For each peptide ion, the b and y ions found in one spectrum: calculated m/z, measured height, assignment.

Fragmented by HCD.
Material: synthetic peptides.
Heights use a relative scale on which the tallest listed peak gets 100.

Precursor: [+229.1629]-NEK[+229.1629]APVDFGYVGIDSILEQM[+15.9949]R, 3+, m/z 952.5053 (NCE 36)
175.119 8 y1
344.213 4 b1
415.760 9 b3(2+)
450.213 3 y3
451.279 21 b4(2+)
473.256 7 b2
499.805 5 b5(2+)
549.340 16 b6(2+)
579.255 2 y4
606.853 100 b7(2+)
680.387 15 b8(2+)
692.340 3 y5
708.898 51 b9(2+)
790.430 40 b10(2+)
805.424 1 y6
830.514 6 b3
839.964 20 b11(2+)
868.475 18 b12(2+)
892.456 6 y7
901.551 9 b4
982.530 11 b14(2+)
1007.483 5 y8
1026.046 6 b15(2+)
1082.588 2 b16(2+)
1097.672 2 b6
1120.567 2 y9
1139.130 2 b17(2+)
1177.588 9 y10
1203.651 2 b18(2+)
1276.657 3 y11
1359.767 1 b8
1416.789 3 b9
1496.741 1 y13
1643.810 2 y14

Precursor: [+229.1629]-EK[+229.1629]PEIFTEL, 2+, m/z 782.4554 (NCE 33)
261.145 5 y2
359.213 11 b1
362.192 7 y3
471.787 69 b4(2+)
509.261 3 y4
528.329 70 b5(2+)
601.863 96 b6(2+)
652.387 78 b7(2+)
716.471 15 b2
716.908 100 b8(2+)
848.440 3 y7
942.566 7 b4
1055.650 9 b5
1202.719 6 b6
1205.698 3 y8
1303.766 2 b7

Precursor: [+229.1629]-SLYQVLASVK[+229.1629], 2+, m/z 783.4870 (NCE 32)
317.202 46 b1
376.276 86 y1
430.286 62 b2
475.344 31 y2
562.376 75 y3
593.350 59 b3
633.413 80 y4
721.408 90 b4
746.497 100 y5
820.477 97 b5
845.566 54 y6
933.561 63 b6
973.624 40 y7
1004.598 48 b7
1091.630 23 b8
1136.688 40 y8
1190.698 6 b9
1249.772 16 y9

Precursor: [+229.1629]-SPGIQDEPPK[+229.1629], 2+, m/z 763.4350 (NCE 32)
317.202 55 b1
376.276 22 y1
414.255 1 b2
471.276 6 b3
473.328 16 y2
570.381 100 y3
584.361 16 b4
605.337 37 y9(2+)
699.424 30 y4
712.419 8 b5
814.451 11 y5
827.446 42 b6
942.509 10 y6
956.489 38 b7
1053.541 4 b8
1055.593 2 y7
1112.615 3 y8
1209.668 25 y9

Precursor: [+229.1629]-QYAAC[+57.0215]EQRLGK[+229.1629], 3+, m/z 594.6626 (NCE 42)
351.745 7 y4(2+)
358.229 83 b1
376.276 25 y1
415.774 64 y5(2+)
433.297 100 y2
480.295 4 y6(2+)
521.292 49 b2
546.381 74 y3
560.311 3 y7(2+)
592.329 64 b3
595.829 10 y8(2+)
618.803 10 b8(2+)
631.348 14 y9(2+)
663.366 63 b4
712.880 57 y10(2+)
823.397 27 b5
830.541 4 y5
952.440 19 b6
959.584 2 y6
1080.498 4 b7
1119.614 5 y7
1190.651 7 y8
1261.688 5 y9
1424.752 7 y10

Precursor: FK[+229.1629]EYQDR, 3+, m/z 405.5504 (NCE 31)
175.119 100 y1
253.170 6 b2(2+)
290.146 36 y2
317.692 4 b3(2+)
418.204 92 y3
505.334 95 b2
534.288 87 y6(2+)
581.268 77 y4
634.376 49 b3
710.310 86 y5